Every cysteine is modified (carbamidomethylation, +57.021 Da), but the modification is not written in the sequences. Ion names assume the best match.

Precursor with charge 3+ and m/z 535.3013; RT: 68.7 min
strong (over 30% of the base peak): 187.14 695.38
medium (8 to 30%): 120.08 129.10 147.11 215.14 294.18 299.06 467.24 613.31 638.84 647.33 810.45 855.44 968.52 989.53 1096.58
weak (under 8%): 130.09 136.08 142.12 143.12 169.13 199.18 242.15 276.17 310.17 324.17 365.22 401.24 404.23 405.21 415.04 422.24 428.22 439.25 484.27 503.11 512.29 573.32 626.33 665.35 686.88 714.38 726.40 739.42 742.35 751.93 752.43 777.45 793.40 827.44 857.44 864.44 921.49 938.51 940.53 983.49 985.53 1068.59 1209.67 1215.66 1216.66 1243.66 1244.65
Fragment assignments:
* 147.11 = y1 +K
* 294.18 = y2 +F
* 422.24 = y3 +Q
* 777.45 = y6 +LEL
* 989.53 = y8 +PD
* 573.32 = y9^2 +R
* 638.84 = y10^2 +M
* 695.38 = y11^2 +I
* 751.93 = y12^2 +L
* 215.14 = b2 +TL
* 827.44 = b7
* 940.53 = b8 +L
* 129.10 = y1-H2O
* 130.09 = y1-NH3
* 276.17 = y2-H2O
* 404.23 = y3-H2O
* 405.21 = y3-NH3
* 324.17 = y5-NH3^2
* 187.14 = a2
* 242.15 = int(LQ)
* 401.24 = int(IMR)
* 120.08 = imm. F
* 752.43 = y12^2+i
Putative peptide: TLIMRPDLELQFK [confident, 99%]
PTMs: none | Molecular formula: C73H122N18O20S | Mass error: +1.1 ppm | Protein match: Zinc finger MIZ domain-containing protein 2 (ZMIZ2, Q8NF64) | Species: Homo sapiens | Observed mass: 1602.882 Da | Residues the ladder does not order: P6-D7, E9-L10

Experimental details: The biological source of the sample is Homo sapiens. Recorded for this sample: strain: U2OS; treatment: untreated; time: 0 h; extract: His10-SUMO-2 conjugate purification (denaturing). Proteolysis was carried out with trypsin. Peptides were fragmented with HCD.